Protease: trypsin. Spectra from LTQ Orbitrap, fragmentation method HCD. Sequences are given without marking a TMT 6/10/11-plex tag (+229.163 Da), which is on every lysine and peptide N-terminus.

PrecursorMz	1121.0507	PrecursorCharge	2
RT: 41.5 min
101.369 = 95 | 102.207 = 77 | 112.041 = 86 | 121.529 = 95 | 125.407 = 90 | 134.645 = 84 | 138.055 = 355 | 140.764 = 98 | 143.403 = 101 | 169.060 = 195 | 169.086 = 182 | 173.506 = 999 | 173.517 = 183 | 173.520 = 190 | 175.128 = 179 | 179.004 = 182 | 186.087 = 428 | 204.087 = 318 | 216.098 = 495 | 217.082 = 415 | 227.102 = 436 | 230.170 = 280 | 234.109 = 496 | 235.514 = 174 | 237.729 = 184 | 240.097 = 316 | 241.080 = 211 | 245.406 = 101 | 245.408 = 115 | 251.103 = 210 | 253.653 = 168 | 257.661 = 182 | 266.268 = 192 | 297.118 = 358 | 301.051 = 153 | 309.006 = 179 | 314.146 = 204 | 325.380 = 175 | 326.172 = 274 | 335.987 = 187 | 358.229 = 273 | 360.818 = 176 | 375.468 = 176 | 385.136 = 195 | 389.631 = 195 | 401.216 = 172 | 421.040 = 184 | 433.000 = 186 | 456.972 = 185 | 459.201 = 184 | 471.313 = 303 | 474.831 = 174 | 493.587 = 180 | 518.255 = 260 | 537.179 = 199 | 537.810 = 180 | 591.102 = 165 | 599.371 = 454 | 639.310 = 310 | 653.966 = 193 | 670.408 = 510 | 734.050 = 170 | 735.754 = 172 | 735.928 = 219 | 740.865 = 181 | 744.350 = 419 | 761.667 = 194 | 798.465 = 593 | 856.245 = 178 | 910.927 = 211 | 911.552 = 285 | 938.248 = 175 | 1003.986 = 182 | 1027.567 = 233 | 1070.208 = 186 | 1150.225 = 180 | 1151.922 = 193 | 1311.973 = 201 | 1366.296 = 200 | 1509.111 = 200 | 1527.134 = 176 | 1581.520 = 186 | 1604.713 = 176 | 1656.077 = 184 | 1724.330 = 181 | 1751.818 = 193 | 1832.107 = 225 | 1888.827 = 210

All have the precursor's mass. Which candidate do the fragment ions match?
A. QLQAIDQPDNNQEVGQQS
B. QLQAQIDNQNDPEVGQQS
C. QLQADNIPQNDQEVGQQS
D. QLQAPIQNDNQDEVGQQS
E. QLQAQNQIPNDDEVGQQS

Candidate B, QLQAQIDNQNDPEVGQQS. Matched ions (b and y): 6 for A, 9 for B, 6 for C, 6 for D and 7 for E.

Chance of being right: 99%
Peak labels:
234.109: y2
518.255: y5
744.350: y7
358.229: b1
471.313: b2
599.371: b3
670.408: b4
798.465: b5
911.552: b6
216.098: y2-H2O
217.082: y2-NH3
314.146: internal GQQ
326.172: internal PEV
639.310: internal PEVGQQ
230.170: tag ion